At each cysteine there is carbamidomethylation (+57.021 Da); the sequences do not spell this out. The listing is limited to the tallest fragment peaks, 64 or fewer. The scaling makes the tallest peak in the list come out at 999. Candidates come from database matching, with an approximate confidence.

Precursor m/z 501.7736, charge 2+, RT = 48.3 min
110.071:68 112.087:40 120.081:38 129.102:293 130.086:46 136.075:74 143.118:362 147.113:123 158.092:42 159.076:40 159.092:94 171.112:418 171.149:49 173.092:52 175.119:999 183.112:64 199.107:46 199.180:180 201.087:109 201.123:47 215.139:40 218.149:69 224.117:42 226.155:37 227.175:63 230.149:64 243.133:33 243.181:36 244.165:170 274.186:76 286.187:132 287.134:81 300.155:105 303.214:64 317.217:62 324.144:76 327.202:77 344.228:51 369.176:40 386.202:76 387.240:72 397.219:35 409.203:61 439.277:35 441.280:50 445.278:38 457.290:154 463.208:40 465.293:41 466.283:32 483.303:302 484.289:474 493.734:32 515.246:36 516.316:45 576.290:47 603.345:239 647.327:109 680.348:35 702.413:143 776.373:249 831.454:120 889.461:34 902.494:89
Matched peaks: 175.119 is y1 +R, 463.208 is y3 +CQ, 576.290 is y4 +I, 647.327 is y5 +A, 776.373 is y6 +E, 889.461 is y7 +L, 227.175 is b2 +LL, 158.092 is y1-NH3, 199.180 is a2, 112.087 is immonium R-NH3
Proposed sequence: LLEAICQR
Posterior probability: 99%
Modified residues: only the fixed ones
Calculated monoisotopic mass: 1001.5328 Da
Error: -0.2 ppm
Explained intensity: 25%
Backbone bonds with an ion: 6 of 7
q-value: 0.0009
Precursor neutral mass: 1001.533 Da

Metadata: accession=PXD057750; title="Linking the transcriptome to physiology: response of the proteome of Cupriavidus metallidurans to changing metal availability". The specimen is from Cupriavidus metallidurans CH34. Cupriavidus metallidurans CH34 and its plasmid-free derivative AE104 were challenged with a toxic metal mix or starved of metals with EDTA and compared with untreated controls. Label-free bottom-up proteomics measured the proteome changes after 3 hours (1.5 cell duplications), in soluble and membrane fractions. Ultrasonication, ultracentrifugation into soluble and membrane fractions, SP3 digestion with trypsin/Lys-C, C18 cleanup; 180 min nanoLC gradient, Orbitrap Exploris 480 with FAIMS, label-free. Sample details: medium: Tris-buffered mineral salt medium with sodium gluconate. Digestion was done with trypsin. The peptide ions were fragmented by HCD; the mass spectrometer was Orbitrap Exploris 480.